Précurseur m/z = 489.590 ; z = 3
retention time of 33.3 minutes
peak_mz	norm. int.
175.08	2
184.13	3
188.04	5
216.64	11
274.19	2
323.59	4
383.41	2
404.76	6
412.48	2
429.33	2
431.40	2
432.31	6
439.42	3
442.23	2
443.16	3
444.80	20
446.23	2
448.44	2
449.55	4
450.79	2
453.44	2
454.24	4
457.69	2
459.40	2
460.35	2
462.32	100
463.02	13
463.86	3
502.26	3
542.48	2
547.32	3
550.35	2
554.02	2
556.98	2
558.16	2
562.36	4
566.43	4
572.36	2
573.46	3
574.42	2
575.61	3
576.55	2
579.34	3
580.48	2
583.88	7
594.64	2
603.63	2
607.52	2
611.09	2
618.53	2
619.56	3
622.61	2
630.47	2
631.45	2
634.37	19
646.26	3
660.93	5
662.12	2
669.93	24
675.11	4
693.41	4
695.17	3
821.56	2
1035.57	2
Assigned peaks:
y1: 175.08
y3^2: 216.64
y3: 432.31
y7^2: 444.80
y8^2: 502.26
y4: 547.32
b5-NH3: 562.36
b5: 579.34
y9^2: 583.88
y10^2: 634.37
y5: 646.26
y11^2: 669.93
b7: 821.56
b9: 1035.57
Sequences that fit:
1. KATYDIEVN(deam)TRR: 0.99
PTMs: deamidation on N9 | Explained intensity: 32% | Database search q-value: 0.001

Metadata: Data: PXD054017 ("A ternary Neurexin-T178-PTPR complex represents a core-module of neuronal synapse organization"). The study's record names Mus musculus and Rattus norvegicus. Recorded for this sample: material: brain membrane fraction; treatment: affinity purification with anti-TAFA2; method: Orbitrap Elite, CID top10. The digesting enzyme was trypsin. Fragmentation method: CID. Fragment tolerance: 0.5 m/z.